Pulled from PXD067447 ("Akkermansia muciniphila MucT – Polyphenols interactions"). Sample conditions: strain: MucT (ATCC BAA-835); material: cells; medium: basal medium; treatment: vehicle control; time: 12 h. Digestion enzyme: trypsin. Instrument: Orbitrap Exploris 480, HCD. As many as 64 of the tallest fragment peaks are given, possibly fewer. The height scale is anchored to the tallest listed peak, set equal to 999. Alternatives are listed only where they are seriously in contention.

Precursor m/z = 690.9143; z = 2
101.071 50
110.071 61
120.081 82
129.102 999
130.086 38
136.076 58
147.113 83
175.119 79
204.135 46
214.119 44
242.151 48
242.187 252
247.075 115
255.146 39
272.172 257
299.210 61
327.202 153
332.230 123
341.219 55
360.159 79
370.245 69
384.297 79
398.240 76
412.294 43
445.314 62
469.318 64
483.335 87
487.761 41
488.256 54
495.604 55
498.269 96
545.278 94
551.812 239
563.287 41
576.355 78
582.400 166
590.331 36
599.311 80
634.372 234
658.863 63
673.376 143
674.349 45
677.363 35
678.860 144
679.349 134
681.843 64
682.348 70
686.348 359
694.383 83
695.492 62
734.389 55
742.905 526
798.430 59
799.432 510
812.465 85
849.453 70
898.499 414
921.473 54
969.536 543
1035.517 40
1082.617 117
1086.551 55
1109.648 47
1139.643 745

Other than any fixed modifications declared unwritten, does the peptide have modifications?
Nope.

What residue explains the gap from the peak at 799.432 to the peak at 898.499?
Spacing 99.067 -> valine (V), residue mass 99.068.

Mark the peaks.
{"y1 +R": 175.119, "y2 +P": 272.172, "y4 +PE": 498.269, "y5 +T": 599.311, "y6 +S": 686.348, "y7 +I": 799.432, "y8 +V": 898.499, "y9 +A": 969.536, "y10 +L": 1082.617, "y11 +G": 1139.643, "y12++ +K": 634.372, "b2 +LK": 242.187, "b3 +G": 299.210, "b4 +L": 412.294, "b5 +A": 483.335, "b6 +V": 582.400, "b7 +I": 695.492, "b11": 1109.648, "y2-NH3": 255.146, "a4": 384.297, "internal GLA": 242.151, "internal GLAV": 341.219, "internal KGLA": 370.245}

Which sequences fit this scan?
- LKGLAVISTPEPR (0.99)

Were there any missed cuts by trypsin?
After K2; 1 in total.

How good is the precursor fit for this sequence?
From the calculated m/z, 690.9141, an error of +0.3 ppm follows.